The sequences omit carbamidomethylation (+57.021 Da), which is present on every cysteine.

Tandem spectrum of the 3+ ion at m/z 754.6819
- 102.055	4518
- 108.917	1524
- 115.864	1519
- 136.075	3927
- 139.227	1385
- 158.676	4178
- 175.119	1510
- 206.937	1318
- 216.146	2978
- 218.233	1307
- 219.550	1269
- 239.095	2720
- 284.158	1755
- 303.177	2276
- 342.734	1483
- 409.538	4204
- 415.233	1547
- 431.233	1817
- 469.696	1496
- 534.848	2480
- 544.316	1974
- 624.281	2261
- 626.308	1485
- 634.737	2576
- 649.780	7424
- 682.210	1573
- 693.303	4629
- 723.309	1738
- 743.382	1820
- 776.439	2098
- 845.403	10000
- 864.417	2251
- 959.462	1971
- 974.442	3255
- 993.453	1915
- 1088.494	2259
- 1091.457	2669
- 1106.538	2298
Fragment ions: 175.119 is y(1) | 303.177 is y(2) | 431.233 is y(3) | 544.316 is y(4) | 845.403 is y(7) | 974.442 is y(8) | 743.382 is b(5) | 959.462 is b(7) | 1088.494 is b(8) | 102.055 is imm E | 136.075 is imm Y
Putative IDs: {"RYYFLSEEAEEGDELQQR": 0.99}
Modified residues: none; Formula: C98H144N26O36; Precursor error: +0.1 ppm; Source protein: Protein Hook homolog 2 (HOOK2, Q96ED9); Location: 176-193; Observed mass: 2261.024 Da; Order not fixed by the main ion series: R1-L5, S6-E7, A9-E10, G12-E14

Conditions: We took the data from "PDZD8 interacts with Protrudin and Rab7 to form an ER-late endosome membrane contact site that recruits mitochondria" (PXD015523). This sample is of Homo sapiens origin. Sample details: strain: HCT116; material: cells; treatment: DSP crosslinking; extract: immunoprecipitation, on-bead tryptic digest. Enzymatic digestion was performed using trypsin. Run on Q Exactive Plus. Fragment peaks have been charge-reduced to 1+ wherever their charge could be determined.